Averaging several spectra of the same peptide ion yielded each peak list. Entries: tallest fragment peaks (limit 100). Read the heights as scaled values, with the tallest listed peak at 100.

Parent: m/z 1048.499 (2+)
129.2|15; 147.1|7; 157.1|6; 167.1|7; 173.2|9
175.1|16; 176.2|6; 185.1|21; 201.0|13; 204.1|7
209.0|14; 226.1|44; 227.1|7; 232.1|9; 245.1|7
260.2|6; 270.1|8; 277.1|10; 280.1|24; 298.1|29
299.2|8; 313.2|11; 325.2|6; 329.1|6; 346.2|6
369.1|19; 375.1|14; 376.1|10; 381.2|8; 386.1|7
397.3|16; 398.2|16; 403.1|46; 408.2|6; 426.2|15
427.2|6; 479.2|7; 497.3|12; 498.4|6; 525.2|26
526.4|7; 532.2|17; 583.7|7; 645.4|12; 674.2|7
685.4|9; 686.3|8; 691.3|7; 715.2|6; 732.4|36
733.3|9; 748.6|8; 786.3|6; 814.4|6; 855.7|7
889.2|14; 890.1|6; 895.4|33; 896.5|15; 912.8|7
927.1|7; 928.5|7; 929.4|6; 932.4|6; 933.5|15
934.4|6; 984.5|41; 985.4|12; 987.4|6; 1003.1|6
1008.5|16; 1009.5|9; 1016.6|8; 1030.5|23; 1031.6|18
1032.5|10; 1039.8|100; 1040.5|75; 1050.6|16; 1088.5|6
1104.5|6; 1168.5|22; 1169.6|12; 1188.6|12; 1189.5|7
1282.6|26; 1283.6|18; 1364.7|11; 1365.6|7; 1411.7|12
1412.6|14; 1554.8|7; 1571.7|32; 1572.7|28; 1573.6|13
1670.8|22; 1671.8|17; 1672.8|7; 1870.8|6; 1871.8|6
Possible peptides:
* KPSIVC[Carbamidomethyl]ENC[Carbamidomethyl]LYSLEGNGR 99%
Molecular formula: C87H142N26O30S2
Intensity explained: 55%
Backbone bonds with an ion: 17 of 17
Order taken from the database: none
Fragment matches:
175.1	y1
232.1	y2
346.2	y3
403.1	y4
532.2	y5
645.4	y6
732.4	y7
895.4	y8
1008.5	y9
1168.5	y10
1282.6	y11
1411.7	y12
1571.7	y13
1670.8	y14
1870.8	y16
984.5	y17 2+
226.1	b2
313.2	b3
426.2	b4
525.2	b5
685.4	b6
814.4	b7
928.5	b8
1088.5	b9
1364.7	b11
157.1	y1-H2O
329.1	y3-NH3
386.1	y4-NH3
715.2	y7-NH3
209.0	b2-NH3
408.2	b4-H2O
497.3	a5
1039.8	precursor-H2O 2+
427.2	b4 isotope
526.4	b5 isotope
733.3	y7 isotope
896.5	y8 isotope
1009.5	y9 isotope
1169.6	y10 isotope
1283.6	y11 isotope
1365.6	b11 isotope
1572.7	y13 isotope
1671.8	y14 isotope
1871.8	y16 isotope

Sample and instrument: The sample is from Zea mays. Fragmented using HCD. Fragments were measured at unit resolution, so match them within 0.5 m/z.